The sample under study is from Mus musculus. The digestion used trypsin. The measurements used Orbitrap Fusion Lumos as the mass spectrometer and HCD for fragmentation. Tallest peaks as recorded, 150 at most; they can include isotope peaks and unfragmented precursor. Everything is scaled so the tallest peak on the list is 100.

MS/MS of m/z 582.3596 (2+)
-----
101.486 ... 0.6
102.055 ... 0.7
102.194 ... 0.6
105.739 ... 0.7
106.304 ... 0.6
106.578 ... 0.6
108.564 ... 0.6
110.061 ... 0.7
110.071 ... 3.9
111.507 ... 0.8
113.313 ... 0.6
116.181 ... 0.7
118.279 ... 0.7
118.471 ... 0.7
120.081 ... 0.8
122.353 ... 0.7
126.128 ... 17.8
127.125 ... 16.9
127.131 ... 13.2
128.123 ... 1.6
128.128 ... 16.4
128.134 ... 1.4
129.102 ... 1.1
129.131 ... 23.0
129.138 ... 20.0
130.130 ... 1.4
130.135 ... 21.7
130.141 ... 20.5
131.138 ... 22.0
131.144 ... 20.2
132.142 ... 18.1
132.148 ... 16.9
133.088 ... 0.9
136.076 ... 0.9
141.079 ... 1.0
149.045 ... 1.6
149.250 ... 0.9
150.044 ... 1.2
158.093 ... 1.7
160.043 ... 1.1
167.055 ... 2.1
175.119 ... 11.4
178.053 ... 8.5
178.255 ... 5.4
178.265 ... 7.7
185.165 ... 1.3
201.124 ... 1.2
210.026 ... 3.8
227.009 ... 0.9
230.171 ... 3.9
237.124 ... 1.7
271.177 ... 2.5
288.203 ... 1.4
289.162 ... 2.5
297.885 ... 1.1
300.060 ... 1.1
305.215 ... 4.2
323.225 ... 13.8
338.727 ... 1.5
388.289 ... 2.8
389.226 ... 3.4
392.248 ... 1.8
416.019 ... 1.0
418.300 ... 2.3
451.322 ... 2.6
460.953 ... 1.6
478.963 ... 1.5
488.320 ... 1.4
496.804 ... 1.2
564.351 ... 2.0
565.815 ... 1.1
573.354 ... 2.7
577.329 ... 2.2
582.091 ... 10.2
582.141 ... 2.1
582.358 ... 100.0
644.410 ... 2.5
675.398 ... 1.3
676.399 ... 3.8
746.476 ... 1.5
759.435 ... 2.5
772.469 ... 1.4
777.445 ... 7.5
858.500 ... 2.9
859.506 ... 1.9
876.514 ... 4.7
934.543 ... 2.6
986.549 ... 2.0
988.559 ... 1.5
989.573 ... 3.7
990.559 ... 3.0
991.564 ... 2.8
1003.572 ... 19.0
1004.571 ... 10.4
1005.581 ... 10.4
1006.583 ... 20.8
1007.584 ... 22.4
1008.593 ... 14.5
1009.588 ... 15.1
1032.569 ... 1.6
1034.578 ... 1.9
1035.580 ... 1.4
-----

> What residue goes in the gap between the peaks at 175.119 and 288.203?
With a residue mass of 113.084, leucine or isoleucine (L/I) matches the gap of 113.084.

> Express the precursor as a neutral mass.
(m/z − 1.00728) × 2 = 1162.705 Da.

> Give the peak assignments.
y1 +R = 175.119, y2 +L = 288.203, y4 +TV = 488.320, y6 +GV = 644.410, y7 +Q = 772.469, b1 +(tmtpro)-S = 392.248, b3 +QG = 577.329, b4 +V = 676.399, b5 +T = 777.445, b6 +V = 876.514, y1-NH3 = 158.093, y2-NH3 = 271.177, b5-H2O = 759.435, b6-H2O = 858.500, precursor-H2O^2 = 573.354, precursor^2 = 582.358, intact tag = 305.215, tag reporter = 126.128, tag reporter = 127.125, tag reporter = 127.131, tag reporter = 128.123, tag reporter = 128.128, tag reporter = 128.134, tag reporter = 129.131, tag reporter = 129.138, tag reporter = 130.130, tag reporter = 130.135, tag reporter = 130.141, tag reporter = 131.138, tag reporter = 131.144, tag reporter = 132.142, tag reporter = 132.148, b6-H2O 13C = 859.506

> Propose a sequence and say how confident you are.
(tmtpro)-SQGVTVLR (near certain)